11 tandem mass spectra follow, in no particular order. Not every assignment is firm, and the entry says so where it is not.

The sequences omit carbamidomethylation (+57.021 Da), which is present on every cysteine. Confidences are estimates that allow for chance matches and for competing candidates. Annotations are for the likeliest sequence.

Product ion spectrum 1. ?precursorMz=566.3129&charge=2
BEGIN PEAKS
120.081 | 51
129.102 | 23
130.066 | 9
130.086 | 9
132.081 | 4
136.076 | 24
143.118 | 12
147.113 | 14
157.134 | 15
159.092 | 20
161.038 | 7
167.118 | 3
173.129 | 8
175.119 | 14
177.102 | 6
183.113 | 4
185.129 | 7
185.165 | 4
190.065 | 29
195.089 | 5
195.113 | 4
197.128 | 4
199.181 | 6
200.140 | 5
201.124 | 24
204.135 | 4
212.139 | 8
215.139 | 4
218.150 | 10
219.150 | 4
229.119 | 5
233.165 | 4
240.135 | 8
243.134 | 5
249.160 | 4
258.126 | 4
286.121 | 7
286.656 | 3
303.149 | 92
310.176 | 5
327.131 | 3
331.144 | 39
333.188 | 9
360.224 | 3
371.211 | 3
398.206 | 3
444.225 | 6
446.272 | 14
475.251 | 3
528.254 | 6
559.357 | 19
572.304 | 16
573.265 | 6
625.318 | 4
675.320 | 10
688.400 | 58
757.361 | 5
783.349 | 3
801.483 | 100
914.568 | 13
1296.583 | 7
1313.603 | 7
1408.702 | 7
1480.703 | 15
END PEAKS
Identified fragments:
* 147.113 = y1
* 360.224 = y3
* 688.400 = y7
* 801.483 = y8
* 331.144 = b2
* 444.225 = b3
* 129.102 = y1-H2O
* 130.086 = y1-NH3
* 143.118 = a1
* 303.149 = a2
Assignment: K(+42.01)CLITGGNVK
ID confidence: 0.85
Close rivals: something unlisted (prob. 0.15)
Bond coverage: 4 of 9 | Species: Mus musculus | Neutral mass: 1130.611 Da

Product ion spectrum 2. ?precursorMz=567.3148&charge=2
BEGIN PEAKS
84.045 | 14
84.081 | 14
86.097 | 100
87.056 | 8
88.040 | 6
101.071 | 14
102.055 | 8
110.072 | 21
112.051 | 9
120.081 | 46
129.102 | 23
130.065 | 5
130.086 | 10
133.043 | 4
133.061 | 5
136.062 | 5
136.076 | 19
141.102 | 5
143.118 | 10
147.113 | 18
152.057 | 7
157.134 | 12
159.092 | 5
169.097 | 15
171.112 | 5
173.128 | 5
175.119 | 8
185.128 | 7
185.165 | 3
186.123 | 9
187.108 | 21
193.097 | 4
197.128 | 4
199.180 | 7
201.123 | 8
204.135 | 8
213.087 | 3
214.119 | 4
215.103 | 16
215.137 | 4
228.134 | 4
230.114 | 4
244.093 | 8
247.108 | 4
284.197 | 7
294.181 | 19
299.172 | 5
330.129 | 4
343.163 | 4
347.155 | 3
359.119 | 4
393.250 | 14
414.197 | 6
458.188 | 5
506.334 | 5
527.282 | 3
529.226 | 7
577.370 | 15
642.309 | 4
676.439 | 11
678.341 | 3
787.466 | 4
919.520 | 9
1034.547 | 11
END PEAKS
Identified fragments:
* 147.113 = y1
* 294.181 = y2
* 393.250 = y3
* 506.334 = y4
* 577.370 = y5
* 676.439 = y6
* 919.520 = y8
* 1034.547 = y9
* 215.103 = b2
* 330.129 = b3
* 458.188 = b4
* 129.102 = y1-H2O
* 130.086 = y1-NH3
* 787.466 = y7-NH3
* 187.108 = a2
* 143.118 = VA-CO internal
* 157.134 = AI-CO internal
* 171.112 = VA internal
* 185.128 = AI internal
* 228.134 = QV internal
* 244.093 = DQ internal
* 284.197 = VAI internal
* 299.172 = QVA internal
* 343.163 = DQV internal
* 359.119 = DDQ internal
* 414.197 = DQVA internal
* 84.045 = immonium Q-NH3
* 84.081 = immonium K-NH3
* 86.097 = immonium L/I
* 88.040 = immonium D
* 101.071 = immonium Q
* 120.081 = immonium F
Assignment: VDDQVAIVFK
ID confidence: 0.99
Close rivals: none in contention
Bond coverage: 9 of 9 | Species: Mus musculus | Neutral mass: 1132.615 Da

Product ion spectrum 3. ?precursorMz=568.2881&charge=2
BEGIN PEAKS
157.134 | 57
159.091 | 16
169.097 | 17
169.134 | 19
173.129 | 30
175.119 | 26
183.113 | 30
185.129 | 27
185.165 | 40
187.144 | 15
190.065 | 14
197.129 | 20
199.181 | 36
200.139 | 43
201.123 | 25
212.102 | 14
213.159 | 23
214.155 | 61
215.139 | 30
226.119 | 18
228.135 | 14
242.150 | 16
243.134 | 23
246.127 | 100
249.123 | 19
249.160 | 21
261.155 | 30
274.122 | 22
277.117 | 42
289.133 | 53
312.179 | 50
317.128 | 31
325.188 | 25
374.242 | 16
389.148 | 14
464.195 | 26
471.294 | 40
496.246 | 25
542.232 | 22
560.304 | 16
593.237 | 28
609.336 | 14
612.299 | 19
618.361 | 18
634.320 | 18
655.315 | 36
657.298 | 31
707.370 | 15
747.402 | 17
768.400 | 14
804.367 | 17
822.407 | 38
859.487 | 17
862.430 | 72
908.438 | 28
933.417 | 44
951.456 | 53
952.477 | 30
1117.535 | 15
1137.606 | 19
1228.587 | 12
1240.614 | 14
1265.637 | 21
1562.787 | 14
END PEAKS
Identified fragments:
* 374.242 = y3
* 560.304 = y5
* 707.370 = y6
* 822.407 = y7
* 951.456 = y8
* 185.129 = b2
* 933.417 = y8-H2O
* 157.134 = a2
Assignment: ALEDFADNIK
ID confidence: 0.90
Close rivals: none in contention
Bond coverage: 5 of 9 | Neutral mass: 1134.562 Da

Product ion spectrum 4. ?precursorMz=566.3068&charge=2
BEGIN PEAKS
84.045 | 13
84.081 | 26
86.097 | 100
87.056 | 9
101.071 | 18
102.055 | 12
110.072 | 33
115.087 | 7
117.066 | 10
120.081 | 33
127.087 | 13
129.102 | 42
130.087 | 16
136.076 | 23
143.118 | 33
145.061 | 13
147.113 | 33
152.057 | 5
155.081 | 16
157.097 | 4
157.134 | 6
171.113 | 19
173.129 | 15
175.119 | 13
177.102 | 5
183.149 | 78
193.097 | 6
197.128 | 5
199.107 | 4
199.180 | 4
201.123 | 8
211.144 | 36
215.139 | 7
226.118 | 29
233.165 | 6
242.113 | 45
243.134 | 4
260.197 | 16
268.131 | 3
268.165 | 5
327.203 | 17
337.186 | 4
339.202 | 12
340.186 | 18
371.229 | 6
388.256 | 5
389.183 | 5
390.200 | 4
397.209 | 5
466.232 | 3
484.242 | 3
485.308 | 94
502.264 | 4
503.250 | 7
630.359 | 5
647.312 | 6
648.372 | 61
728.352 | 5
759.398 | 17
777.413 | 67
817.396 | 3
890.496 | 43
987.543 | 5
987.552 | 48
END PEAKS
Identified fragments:
* 147.113 = y1
* 260.197 = y2
* 388.256 = y3
* 485.308 = y4
* 648.372 = y5
* 777.413 = y6
* 890.496 = y7
* 987.552 = y8
* 145.061 = b2
* 242.113 = b3
* 484.242 = b5
* 129.102 = y1-H2O
* 130.087 = y1-NH3
* 371.229 = y3-NH3
* 759.398 = y6-H2O
* 337.186 = b4-H2O
* 466.232 = b5-H2O
* 117.066 = a2
* 127.087 = GP-CO internal
* 155.081 = GP internal
* 183.149 = PL-CO internal
* 211.144 = PL internal
* 215.139 = LE-CO internal
* 226.118 = PQ internal
* 243.134 = LE internal
* 268.165 = GPL internal
* 339.202 = PQL internal
* 340.186 = PLE internal
* 389.183 = YPQ internal
* 397.209 = GPLE internal
* 502.264 = YPQL internal
* 503.250 = PLEY internal
* 84.045 = immonium E-H2O
* 84.081 = immonium K-NH3
* 86.097 = immonium L/I
* 101.071 = immonium Q
* 102.055 = immonium E
* 136.076 = immonium Y
Assignment: SGPLEYPQLK
ID confidence: 0.99
Close rivals: none in contention
Bond coverage: 8 of 9 | Species: Mus musculus | Neutral mass: 1130.599 Da

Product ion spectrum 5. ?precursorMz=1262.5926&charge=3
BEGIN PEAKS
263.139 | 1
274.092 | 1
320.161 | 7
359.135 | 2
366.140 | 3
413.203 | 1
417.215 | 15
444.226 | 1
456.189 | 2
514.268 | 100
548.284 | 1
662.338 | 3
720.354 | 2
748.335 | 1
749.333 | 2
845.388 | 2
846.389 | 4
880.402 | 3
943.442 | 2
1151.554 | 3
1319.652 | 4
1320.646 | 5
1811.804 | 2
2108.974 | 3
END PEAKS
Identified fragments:
* 548.284 = y5
* 720.354 = y7
* 880.402 = y8
Assignment: LATPAQFSETVSAVCLPSADEDFPAGMLCATTGWGK
ID confidence: 0.60
Close rivals: something unlisted (prob. 0.40)
Neutral mass: 3784.756 Da

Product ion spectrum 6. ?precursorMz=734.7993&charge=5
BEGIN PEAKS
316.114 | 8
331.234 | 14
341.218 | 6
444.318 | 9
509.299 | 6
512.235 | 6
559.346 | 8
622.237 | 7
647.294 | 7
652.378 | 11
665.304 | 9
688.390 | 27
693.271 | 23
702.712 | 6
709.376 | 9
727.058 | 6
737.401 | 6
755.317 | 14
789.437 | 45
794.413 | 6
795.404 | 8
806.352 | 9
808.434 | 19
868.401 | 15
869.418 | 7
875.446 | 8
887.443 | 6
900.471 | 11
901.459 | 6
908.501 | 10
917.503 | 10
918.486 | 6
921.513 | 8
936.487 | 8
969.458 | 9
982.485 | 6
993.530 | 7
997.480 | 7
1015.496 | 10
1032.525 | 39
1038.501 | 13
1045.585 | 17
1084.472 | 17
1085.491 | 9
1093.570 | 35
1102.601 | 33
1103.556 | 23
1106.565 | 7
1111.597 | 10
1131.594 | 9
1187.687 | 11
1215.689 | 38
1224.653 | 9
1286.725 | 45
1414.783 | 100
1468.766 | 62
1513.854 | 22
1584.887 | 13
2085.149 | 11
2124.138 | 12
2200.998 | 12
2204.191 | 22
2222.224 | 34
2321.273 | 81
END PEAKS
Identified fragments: none
Assignment: no confident match
Neutral mass: 3668.960 Da

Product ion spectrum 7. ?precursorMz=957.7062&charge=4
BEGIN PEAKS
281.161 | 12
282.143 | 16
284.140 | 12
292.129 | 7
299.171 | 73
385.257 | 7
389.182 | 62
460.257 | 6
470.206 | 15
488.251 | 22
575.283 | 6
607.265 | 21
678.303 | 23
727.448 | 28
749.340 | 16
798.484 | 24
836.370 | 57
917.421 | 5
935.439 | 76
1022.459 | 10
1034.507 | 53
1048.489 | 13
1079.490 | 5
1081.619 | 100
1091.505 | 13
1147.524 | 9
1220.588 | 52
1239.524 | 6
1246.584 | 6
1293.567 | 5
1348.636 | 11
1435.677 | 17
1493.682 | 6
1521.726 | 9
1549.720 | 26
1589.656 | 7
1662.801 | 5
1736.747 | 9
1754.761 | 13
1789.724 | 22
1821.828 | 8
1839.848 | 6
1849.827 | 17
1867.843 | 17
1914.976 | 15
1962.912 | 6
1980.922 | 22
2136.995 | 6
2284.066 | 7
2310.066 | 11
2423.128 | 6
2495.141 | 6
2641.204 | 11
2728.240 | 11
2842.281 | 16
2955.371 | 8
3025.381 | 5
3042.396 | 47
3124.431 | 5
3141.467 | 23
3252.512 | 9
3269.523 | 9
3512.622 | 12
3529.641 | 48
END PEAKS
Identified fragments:
* 470.206 = y3
* 607.265 = y4
* 678.303 = y5
* 749.340 = y6
* 836.370 = y7
* 935.439 = y8
* 1034.507 = y9
* 1220.588 = y10
* 1348.636 = y11
* 1435.677 = y12
* 1549.720 = y13
* 1662.801 = y14
* 2136.995 = y19
* 2284.066 = y20
* 2641.204 = y23
* 2728.240 = y24
* 2842.281 = y25
* 2955.371 = y26
* 3042.396 = y27
* 3141.467 = y28
* 3269.523 = y29
* 3529.641 = y31
* 299.171 = b3
* 917.421 = y8-H2O
* 3025.381 = y27-NH3
* 3124.431 = y28-NH3
* 3252.512 = y29-NH3
* 3512.622 = y31-NH3
* 281.161 = b3-H2O
* 282.143 = b3-NH3
* 292.129 = YQ internal
* 389.182 = PYQ internal
* 488.251 = PYQV internal
* 575.283 = PYQVS internal
Assignment: NALPYQVSLNSGYHFCGGSLINSQWVVSAAHCYK
ID confidence: 0.99
Close rivals: none in contention
Bond coverage: 22 of 33 | Species: Mus musculus | Neutral mass: 3826.796 Da

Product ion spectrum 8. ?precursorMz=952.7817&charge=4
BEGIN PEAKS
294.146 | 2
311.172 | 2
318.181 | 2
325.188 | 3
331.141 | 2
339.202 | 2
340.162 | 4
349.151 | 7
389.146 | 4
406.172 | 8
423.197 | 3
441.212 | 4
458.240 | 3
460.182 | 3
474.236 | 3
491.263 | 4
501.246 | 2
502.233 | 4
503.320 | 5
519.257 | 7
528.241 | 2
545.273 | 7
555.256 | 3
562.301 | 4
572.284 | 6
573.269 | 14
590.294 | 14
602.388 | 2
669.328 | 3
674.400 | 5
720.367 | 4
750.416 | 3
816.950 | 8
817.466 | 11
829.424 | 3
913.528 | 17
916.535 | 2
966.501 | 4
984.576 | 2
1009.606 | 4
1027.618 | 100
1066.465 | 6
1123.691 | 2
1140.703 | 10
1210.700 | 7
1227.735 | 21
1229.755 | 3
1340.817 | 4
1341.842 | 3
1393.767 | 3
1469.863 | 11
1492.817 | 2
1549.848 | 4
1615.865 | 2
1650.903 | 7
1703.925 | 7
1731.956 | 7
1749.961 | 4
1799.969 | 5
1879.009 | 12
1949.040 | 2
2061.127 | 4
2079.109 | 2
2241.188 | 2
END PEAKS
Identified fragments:
* 503.320 = y5
* 602.388 = y6
* 1027.618 = y10
* 1140.703 = y11
* 1227.735 = y12
* 1340.817 = y13
* 1469.863 = y14
* 349.151 = b3
* 406.172 = b4
* 519.257 = b5
* 590.294 = b6
* 829.424 = b9
* 1799.969 = b18
* 1009.606 = y10-H2O
* 1210.700 = y12-NH3
* 331.141 = b3-H2O
* 389.146 = b4-NH3
* 501.246 = b5-H2O
* 502.233 = b5-NH3
* 572.284 = b6-H2O
* 573.269 = b6-NH3
* 491.263 = a5
* 562.301 = a6
* 311.172 = APAA internal
* 318.181 = FGL internal
* 325.188 = PLN internal
* 339.202 = PLQ internal
* 340.162 = PNQ internal
* 441.212 = PNQT internal
* 674.400 = PLQVHV internal
Assignment: NSFGLAPAAPLQVHVPLSPNQTVEISLPLNTVGSVLK
ID confidence: 0.90
Close rivals: none in contention
Bond coverage: 13 of 36 | Species: Mus musculus | Neutral mass: 3807.098 Da

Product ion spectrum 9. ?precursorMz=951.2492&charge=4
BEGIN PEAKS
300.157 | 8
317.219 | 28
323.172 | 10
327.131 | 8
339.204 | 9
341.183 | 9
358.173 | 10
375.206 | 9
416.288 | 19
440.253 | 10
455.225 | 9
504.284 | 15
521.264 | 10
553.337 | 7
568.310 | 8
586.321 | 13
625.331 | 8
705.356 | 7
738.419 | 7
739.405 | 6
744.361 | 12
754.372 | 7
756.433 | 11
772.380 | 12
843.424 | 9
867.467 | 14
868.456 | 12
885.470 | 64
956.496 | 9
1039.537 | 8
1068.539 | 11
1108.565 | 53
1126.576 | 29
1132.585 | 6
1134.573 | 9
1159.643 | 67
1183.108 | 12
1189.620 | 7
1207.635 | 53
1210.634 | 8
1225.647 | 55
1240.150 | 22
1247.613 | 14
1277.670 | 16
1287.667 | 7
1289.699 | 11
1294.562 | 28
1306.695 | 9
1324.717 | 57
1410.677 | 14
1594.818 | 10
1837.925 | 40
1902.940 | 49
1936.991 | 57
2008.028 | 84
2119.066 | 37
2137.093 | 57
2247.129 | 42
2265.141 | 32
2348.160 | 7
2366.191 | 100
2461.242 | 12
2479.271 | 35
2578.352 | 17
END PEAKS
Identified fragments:
* 317.219 = y3
* 416.288 = y4
* 1159.643 = y10
* 1837.925 = y15
* 1936.991 = y16
* 2008.028 = y17
* 1068.539 = y18^2+
* 1132.585 = y19^2+
* 1183.108 = y20^2+
* 586.321 = b7
* 756.433 = b9
* 885.470 = b10
* 1039.537 = b12
* 1126.576 = b13
* 1225.647 = b14
* 1324.717 = b15
* 2119.066 = y18-NH3
* 2247.129 = y19-NH3
* 2348.160 = y20-NH3
* 2461.242 = y21-NH3
* 341.183 = b4-H2O
* 455.225 = b6-H2O
* 568.310 = b7-H2O
* 625.331 = b8-H2O
* 738.419 = b9-H2O
* 867.467 = b10-H2O
* 1108.565 = b13-H2O
* 1207.635 = b14-H2O
* 1306.695 = b15-H2O
* 300.157 = GLE internal
* 358.173 = TQQ internal
* 440.253 = PGSVV internal
* 553.337 = PGSVVI internal
* 744.361 = PEFEQI internal
Assignment: IGTSGGIGLEPGSVVITQQAVNECFKPEFEQIVLGK
ID confidence: 0.90
Close rivals: none in contention
Bond coverage: 16 of 35 | Species: Mus musculus | Neutral mass: 3800.968 Da

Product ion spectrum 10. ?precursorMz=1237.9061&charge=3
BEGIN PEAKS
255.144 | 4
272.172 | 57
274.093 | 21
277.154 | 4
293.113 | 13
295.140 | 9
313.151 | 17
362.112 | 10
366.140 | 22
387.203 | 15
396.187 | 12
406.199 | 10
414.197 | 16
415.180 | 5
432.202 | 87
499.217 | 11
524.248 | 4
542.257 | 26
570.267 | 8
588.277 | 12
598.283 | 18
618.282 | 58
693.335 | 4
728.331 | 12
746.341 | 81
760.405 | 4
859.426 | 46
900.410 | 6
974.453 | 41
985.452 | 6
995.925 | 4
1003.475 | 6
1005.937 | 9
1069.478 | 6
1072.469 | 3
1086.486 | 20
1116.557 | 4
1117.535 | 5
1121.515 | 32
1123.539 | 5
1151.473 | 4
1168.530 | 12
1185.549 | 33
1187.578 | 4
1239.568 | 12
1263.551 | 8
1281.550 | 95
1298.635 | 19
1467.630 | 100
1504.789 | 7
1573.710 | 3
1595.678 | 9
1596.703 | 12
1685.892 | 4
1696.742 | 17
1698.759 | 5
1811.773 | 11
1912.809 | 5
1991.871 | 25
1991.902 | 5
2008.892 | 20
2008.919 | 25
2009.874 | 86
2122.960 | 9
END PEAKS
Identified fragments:
* 272.172 = y2
* 432.202 = y3
* 618.282 = y4
* 746.341 = y5
* 859.426 = y6
* 974.453 = y7
* 1121.515 = y8
* 1281.550 = y9
* 1467.630 = y10
* 1595.678 = y11
* 1696.742 = y12
* 2008.892 = y15
* 387.203 = b3
* 588.277 = b5
* 900.410 = b8
* 1086.486 = b10
* 1185.549 = b11
* 1298.635 = b12
* 255.144 = y2-NH3
* 415.180 = y3-NH3
* 1263.551 = y9-H2O
* 1991.871 = y15-NH3
* 995.925 = y15-H2O^2+
* 570.267 = b5-H2O
* 1069.478 = b10-NH3
* 1168.530 = b11-NH3
* 1573.710 = b14-NH3
* 277.154 = LY internal
* 293.113 = YE internal
* 295.140 = PNT-H2O internal
* 313.151 = PNT internal
* 362.112 = CSN internal
* 406.199 = LYE internal
* 414.197 = PTNT internal
* 499.217 = PNTGE internal
* 542.257 = PTNTQ internal
* 598.283 = PNTGEV internal
* 728.331 = PTNTQW internal
Assignment: ILCSNPNTGEVLYELPTNTQWCFDIQWCPR
ID confidence: 0.99
Close rivals: none in contention
Bond coverage: 18 of 29 | Species: Mus musculus | Neutral mass: 3710.696 Da

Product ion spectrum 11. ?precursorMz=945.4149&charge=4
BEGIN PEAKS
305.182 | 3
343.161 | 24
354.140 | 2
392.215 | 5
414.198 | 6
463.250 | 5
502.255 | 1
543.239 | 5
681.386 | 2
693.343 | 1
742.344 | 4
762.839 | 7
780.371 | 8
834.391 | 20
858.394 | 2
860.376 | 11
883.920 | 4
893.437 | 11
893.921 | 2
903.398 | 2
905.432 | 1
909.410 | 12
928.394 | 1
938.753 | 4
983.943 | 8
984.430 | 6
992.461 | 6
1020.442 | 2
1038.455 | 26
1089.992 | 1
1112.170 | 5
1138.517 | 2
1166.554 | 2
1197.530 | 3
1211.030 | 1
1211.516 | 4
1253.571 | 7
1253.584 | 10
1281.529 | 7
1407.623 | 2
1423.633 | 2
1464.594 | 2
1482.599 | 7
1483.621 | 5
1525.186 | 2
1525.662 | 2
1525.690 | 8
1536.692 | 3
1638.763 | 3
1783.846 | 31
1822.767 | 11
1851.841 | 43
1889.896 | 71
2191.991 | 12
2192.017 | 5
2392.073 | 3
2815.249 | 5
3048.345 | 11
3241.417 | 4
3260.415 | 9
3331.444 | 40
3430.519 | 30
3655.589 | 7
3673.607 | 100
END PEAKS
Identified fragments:
* 305.182 = y3
* 392.215 = y4
* 463.250 = y5
* 693.343 = y7
* 780.371 = y8
* 909.410 = y9
* 1038.455 = y10
* 1166.554 = y11
* 1253.584 = y12
* 742.344 = y14^2+
* 1851.841 = y18
* 983.943 = y19^2+
* 1211.516 = b33^3+
* 1020.442 = y10-H2O
* 2191.991 = y20-NH3
Assignment: GEVAEMFSYEESNPK(+114.04)DPAAETESKEESTEASASK
ID confidence: 0.90
Close rivals: none in contention
Bond coverage: 13 of 33 | Species: Mus musculus | Neutral mass: 3777.630 Da

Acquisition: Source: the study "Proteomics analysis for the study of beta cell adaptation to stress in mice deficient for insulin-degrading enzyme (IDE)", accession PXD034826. The specimen is from Mus musculus. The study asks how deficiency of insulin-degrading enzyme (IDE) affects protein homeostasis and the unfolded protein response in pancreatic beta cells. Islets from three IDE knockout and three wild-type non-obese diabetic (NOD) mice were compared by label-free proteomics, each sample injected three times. The peptides come from proteins digested with trypsin. Mass spectrometer used: timsTOF. Peaks come from MaxQuant's processed lists, in which most multiply charged fragments are given as 1+.